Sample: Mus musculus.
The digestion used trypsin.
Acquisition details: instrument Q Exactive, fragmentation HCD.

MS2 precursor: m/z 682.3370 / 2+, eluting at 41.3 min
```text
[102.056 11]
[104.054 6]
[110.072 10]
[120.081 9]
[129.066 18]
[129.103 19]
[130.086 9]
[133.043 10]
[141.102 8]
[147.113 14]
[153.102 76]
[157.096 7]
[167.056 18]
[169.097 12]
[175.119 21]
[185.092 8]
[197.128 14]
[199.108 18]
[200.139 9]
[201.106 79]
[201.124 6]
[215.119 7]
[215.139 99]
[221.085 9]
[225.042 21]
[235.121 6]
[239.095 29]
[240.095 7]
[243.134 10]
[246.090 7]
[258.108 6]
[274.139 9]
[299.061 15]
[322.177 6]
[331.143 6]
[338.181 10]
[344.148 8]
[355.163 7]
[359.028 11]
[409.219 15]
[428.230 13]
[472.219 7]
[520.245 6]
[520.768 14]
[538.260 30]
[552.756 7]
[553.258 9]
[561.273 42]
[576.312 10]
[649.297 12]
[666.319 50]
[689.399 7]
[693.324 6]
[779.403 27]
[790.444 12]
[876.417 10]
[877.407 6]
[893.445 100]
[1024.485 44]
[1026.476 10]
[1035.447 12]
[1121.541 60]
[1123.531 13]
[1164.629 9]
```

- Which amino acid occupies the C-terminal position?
  R, arginine.

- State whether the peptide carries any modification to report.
  Modifications to report: none.

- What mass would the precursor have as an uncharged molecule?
  Applying (m/z − 1.00728) × 2 yields 1362.659 Da.

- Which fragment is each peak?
  175.119 -> y1, 338.181 -> y2, 409.219 -> y3, 538.260 -> y4, 666.319 -> y5, 779.403 -> y6, 893.445 -> y7, 1024.485 -> y8, 1121.541 -> y9, 561.273 -> y9^2, 243.134 -> b2, 520.245 -> y4-H2O, 649.297 -> y5-NH3, 876.417 -> y7-NH3, 552.756 -> y9-NH3^2, 322.177 -> b3-H2O, 102.056 -> a1, 215.139 -> a2, 246.090 -> internal-MN, 258.108 -> internal-QE, 104.054 -> Imm-M, 553.258 -> y9-NH3^2 isotope

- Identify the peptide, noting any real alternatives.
  EIPMNIQEAYR
Confidence: 0.99
Next best: none